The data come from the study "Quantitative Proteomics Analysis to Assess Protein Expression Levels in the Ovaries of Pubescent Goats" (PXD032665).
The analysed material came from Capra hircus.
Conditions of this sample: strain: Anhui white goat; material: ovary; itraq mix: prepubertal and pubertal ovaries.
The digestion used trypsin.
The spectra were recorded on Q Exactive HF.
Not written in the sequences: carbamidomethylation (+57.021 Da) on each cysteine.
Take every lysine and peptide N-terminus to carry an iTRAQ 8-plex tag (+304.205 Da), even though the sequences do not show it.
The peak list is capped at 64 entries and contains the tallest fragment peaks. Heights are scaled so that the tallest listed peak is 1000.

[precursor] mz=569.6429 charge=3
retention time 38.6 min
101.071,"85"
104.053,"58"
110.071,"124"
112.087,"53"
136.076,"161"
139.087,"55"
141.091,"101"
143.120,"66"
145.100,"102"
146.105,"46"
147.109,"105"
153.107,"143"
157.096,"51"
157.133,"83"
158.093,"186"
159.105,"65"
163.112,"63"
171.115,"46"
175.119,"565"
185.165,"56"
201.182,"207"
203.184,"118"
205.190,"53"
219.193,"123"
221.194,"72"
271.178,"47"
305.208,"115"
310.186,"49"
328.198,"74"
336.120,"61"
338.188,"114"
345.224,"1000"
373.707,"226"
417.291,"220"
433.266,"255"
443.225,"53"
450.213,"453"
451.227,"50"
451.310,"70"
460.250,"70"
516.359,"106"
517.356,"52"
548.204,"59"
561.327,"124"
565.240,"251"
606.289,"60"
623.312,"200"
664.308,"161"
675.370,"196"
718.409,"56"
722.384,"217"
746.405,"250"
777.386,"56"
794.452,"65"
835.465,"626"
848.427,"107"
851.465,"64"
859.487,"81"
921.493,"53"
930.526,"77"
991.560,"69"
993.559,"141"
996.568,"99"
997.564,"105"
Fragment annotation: [(175.12, "y1"), (450.21, "y4"), (565.24, "y5"), (664.31, "y6"), (777.39, "y7"), (848.43, "y8"), (433.27, "b1"), (561.33, "b2"), (675.37, "b3"), (746.41, "b4"), (859.49, "b5"), (930.53, "b6"), (158.09, "y1-17"), (548.20, "y5-17"), (718.41, "a4"), (101.07, "imm(Q)"), (104.05, "imm(M)"), (112.09, "imm(R-17)")]
Top hit: QQNALAIVN(+0.98)SGMR 99%
Modified residues: deamidation on N9
Mass error: -1.1 ppm
Intensity explained: 34%
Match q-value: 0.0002